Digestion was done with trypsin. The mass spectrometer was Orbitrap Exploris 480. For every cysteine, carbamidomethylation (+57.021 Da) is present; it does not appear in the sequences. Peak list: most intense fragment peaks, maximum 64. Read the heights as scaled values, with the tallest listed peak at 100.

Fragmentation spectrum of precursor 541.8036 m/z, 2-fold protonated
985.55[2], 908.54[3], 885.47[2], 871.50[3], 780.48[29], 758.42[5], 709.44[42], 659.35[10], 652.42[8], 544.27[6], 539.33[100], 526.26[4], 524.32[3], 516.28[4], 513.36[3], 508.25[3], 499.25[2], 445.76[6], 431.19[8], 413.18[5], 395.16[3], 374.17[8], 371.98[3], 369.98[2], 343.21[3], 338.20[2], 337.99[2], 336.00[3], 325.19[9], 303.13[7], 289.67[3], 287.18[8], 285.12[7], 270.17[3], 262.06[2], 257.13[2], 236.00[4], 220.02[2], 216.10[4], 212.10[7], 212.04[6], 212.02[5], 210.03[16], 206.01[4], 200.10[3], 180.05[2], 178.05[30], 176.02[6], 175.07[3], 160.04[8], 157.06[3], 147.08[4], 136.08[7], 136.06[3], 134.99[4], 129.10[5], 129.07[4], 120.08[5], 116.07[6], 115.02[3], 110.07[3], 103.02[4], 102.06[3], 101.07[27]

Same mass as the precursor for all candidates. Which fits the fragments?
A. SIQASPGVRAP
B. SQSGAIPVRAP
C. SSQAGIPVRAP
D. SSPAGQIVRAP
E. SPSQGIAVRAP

Pick C, SSQAGIPVRAP.

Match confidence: firm, 99%
Fragment ions: 539.33 y5 | 709.44 y7 | 780.48 y8 | 101.07 immonium Q | 431.19 b5 | 374.17 b4 | 652.42 y6 | 303.13 b3 | 285.12 b3-H2O | 116.07 y1 | 413.18 b5-H2O | 147.08 a2 | 526.26 b6-H2O | 129.07 AG internal | 216.10 SQ internal | 175.07 b2 | 200.10 QA internal | 343.21 y3 | 908.54 y9 | 157.06 b2-H2O | 270.17 y5 2+ | 257.13 QAG internal